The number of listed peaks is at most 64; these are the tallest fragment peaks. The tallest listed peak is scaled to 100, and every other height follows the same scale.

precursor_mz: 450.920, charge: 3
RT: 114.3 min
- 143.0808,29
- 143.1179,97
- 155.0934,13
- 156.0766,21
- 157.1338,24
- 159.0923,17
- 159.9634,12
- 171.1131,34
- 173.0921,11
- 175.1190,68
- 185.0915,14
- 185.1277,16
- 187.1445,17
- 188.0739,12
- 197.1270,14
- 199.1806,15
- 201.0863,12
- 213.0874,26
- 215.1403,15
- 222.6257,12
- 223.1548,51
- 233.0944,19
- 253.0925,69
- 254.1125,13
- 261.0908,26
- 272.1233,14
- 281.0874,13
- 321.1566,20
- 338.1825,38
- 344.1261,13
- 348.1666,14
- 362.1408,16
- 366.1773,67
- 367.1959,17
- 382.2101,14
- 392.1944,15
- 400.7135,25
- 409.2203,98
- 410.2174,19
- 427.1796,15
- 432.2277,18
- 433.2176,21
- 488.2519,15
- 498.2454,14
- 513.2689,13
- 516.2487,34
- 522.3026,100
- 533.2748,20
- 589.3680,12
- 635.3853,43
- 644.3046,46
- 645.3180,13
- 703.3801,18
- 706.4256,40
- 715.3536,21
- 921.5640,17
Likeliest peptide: AVMETLAIIAYR
Probability correct: 0.99
Molecular formula: C61H103N15O17S | Theoretical neutral mass: 1349.7377 Da | Matched intensity: 39% | Protein match: Transcriptional regulator (ScpB/YpuH-like) (Rmet_2035, Q1LLR2) | Position in protein: 90-101 | Organism: Cupriavidus metallidurans
Fragment assignments:
- 143.0808,29 [?]
- 143.1179,97 [a2]
- 155.0934,13 [?]
- 156.0766,21 [?]
- 157.1338,24 [?]
- 159.0923,17 [?]
- 159.9634,12 [?]
- 171.1131,34 [b2]
- 173.0921,11 [?]
- 175.1190,68 [y1]
- 185.0915,14 [?]
- 185.1277,16 [?]
- 187.1445,17 [?]
- 188.0739,12 [?]
- 197.1270,14 [?]
- 199.1806,15 [?]
- 201.0863,12 [?]
- 213.0874,26 [?]
- 215.1403,15 [?]
- 222.6257,12 [?]
- 223.1548,51 [?]
- 233.0944,19 [?]
- 253.0925,69 [?]
- 254.1125,13 [?]
- 261.0908,26 [?]
- 272.1233,14 [?]
- 281.0874,13 [?]
- 321.1566,20 [y2-NH3]
- 338.1825,38 [y2]
- 344.1261,13 [int. MET-H2O]
- 348.1666,14 [?]
- 362.1408,16 [int. MET]
- 366.1773,67 [?]
- 367.1959,17 [?]
- 382.2101,14 [?]
- 392.1944,15 [y3-NH3]
- 400.7135,25 [?]
- 409.2203,98 [y3]
- 410.2174,19 [?]
- 427.1796,15 [?]
- 432.2277,18 [?]
- 433.2176,21 [?]
- 488.2519,15 [?]
- 498.2454,14 [?]
- 513.2689,13 [?]
- 516.2487,34 [?]
- 522.3026,100 [y4]
- 533.2748,20 [?]
- 589.3680,12 [?]
- 635.3853,43 [y5]
- 644.3046,46 [?]
- 645.3180,13 [?]
- 703.3801,18 [?]
- 706.4256,40 [y6]
- 715.3536,21 [?]
- 921.5640,17 [?]

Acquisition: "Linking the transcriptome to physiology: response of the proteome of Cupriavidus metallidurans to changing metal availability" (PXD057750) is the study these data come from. The material is from Cupriavidus metallidurans CH34. The sample: medium: Tris-buffered mineral salt medium with sodium gluconate. Protease used: trypsin. The instrument was Orbitrap Exploris 480, and the fragmentation method was HCD.